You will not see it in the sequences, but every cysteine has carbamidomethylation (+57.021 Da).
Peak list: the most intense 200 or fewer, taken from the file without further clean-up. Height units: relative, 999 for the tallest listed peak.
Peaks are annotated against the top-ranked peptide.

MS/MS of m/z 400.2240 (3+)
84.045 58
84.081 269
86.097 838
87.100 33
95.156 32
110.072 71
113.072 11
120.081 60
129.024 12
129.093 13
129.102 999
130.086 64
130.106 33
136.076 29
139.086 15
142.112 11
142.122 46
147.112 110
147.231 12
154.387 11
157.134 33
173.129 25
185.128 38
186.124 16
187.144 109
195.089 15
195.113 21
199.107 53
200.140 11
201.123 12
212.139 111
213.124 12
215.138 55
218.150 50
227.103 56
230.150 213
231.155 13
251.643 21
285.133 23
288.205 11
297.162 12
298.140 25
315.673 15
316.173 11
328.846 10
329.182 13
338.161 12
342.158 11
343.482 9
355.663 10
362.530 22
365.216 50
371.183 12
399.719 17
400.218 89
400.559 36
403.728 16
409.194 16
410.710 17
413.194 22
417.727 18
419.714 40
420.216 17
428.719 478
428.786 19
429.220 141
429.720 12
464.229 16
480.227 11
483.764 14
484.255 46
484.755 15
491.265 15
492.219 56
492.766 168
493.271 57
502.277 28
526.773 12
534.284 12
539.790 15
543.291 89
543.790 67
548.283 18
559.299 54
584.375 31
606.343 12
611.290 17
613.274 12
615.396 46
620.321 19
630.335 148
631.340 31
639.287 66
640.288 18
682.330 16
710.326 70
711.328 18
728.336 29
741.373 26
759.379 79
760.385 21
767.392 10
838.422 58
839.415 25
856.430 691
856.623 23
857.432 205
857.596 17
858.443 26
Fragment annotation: 84.045 [imm. E-H2O], 84.081 [imm. K-NH3], 86.097 [imm. L/I], 87.100 [imm. L/I isotope], 110.072 [imm. H], 120.081 [imm. F], 129.102 [y1-H2O+], 130.086 [y1-NH3+], 130.106 [y1-H2O+ isotope], 147.112 [y1+], 187.144 [a2+], 195.089 [internal-GH], 199.107 [internal-PE-CO], 200.140 [y2-H2O+], 201.123 [y2-NH3+], 212.139 [internal-TK-H2O], 215.138 [b2+], 218.150 [y2+], 227.103 [internal-PE], 230.150 [internal-TK], 231.155 [internal-TK isotope], 251.643 [y4++], 285.133 [internal-HF], 298.140 [internal-PEA], 315.673 [y6++], 316.173 [y6++ isotope], 328.846 [y9+++], 342.158 [internal-GHF], 362.530 [y10+++], 365.216 [y3+], 371.183 [y7-H2O++], 413.194 [internal-AGHF], 417.727 [b8++], 419.714 [y8-H2O++], 420.216 [y8-H2O++ isotope], 428.719 [y8++], 429.220 [y8++ isotope], 429.720 [y8++ 2nd isotope], 483.764 [y9-H2O++], 484.255 [y9-NH3++], 484.755 [y9-NH3++ isotope], 491.265 [b9++], 492.219 [internal-PEAGH], 492.766 [y9++], 493.271 [y9++ isotope], 502.277 [y4+], 534.284 [y10-H2O++], 543.291 [y10++], 543.790 [y10++ isotope], 559.299 [y5+], 630.335 [y6+], 631.340 [y6+ isotope], 639.287 [internal-PEAGHF], 640.288 [internal-PEAGHF isotope], 741.373 [y7-H2O+], 759.379 [y7+], 760.385 [y7+ isotope], 838.422 [y8-H2O+], 856.430 [y8+], 857.432 [y8+ isotope], 858.443 [y8+ 2nd isotope]
Candidate: ITKPEAGHFAK (very strong)
Modified residues: none; Precursor mass error: -0.4 ppm; Cleavages seen: 10 of 10; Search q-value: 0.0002; Precursor neutral mass: 1197.650 Da

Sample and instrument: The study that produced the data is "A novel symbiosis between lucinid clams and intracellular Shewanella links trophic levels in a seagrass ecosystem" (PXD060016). Metaproteomic study of gill tissue from the lucinid clam Loripes orbiculatus collected in intertidal seagrass meadows at two sites, characterising the sulfur-oxidizing symbiont and a novel intracellular Shewanella symbiont. Twenty specimens (10 per site) were analysed. Experimental condition: organism: Loripes orbiculatus with symbionts (Candidatus Thiodiazotropha taylori, Shewanella sp.); material: gill tissue; setting: intertidal seagrass sediment. The proteins underwent trypsin digestion. These are HCD spectra acquired on Q Exactive HF.